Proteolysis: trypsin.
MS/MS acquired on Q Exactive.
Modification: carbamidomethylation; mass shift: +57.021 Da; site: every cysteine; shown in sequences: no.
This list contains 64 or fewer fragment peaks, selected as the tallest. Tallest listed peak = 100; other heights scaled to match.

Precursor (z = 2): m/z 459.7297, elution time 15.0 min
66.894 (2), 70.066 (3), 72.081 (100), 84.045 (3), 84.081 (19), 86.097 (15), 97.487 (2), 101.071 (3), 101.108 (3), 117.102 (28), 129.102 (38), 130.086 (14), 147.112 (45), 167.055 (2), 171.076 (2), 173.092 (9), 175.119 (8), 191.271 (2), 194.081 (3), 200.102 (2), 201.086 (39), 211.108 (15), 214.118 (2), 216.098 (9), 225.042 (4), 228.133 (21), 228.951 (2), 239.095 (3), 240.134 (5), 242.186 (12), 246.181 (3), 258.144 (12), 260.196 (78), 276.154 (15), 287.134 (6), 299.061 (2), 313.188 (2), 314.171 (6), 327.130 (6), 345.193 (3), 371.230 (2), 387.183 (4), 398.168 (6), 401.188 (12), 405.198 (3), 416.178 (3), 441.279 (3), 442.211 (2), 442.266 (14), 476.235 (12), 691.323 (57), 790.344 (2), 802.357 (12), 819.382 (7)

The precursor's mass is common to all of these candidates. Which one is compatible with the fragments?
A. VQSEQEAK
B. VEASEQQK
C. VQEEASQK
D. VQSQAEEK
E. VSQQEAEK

The answer is D. Matching b and y ions: 4 for A, 3 for B, 4 for C, 7 for D and 4 for E.

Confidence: 99%
Identified fragments:
ion	m/z
imm V	72.081
y6	691.323
y1	147.112
internal AE	201.086
y1-H2O	129.102
b2	228.133
imm K-NH3	84.081
y2	276.154
b2-NH3	211.108
y1-NH3	130.086
y4	476.235
y7-NH3	802.357
y7-H2O++	401.188
y2-H2O	258.144
internal AE-CO	173.092
internal QS	216.098
y7	819.382
internal SQA	287.134
y3-H2O	387.183
y3	405.198
imm K	101.108
imm E-H2O	84.045
imm Q	101.071
internal SQAE	416.178
internal QA	200.102